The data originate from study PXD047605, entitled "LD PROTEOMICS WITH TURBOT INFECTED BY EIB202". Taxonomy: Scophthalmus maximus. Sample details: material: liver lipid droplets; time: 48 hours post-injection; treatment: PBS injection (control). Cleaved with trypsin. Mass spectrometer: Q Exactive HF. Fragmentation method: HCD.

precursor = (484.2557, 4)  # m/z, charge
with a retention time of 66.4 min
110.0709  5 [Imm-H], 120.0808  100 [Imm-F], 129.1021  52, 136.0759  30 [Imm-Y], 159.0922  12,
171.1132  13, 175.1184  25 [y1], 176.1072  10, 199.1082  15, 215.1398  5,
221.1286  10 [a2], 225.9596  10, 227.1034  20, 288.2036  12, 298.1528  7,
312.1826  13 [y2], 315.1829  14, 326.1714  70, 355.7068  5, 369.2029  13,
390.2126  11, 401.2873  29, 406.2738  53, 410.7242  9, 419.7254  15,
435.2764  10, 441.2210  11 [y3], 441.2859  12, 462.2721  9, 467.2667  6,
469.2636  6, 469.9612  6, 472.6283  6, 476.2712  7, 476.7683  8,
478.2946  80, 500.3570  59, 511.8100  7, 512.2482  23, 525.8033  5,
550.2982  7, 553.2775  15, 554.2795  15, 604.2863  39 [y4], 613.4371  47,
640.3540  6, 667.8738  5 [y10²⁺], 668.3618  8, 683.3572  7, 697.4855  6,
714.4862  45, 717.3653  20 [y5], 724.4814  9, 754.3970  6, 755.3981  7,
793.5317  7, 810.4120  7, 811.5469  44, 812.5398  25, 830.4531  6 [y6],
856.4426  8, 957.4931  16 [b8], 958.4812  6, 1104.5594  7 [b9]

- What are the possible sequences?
  1. FTVDHPFLFLIYEHR: near certain

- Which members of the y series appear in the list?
  y1, y2, y3, y4, y5, y6 and y10.

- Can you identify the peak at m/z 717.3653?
  Identity of m/z 717.3653: y5 - the last 5 residues (IYEHR), charge 1+.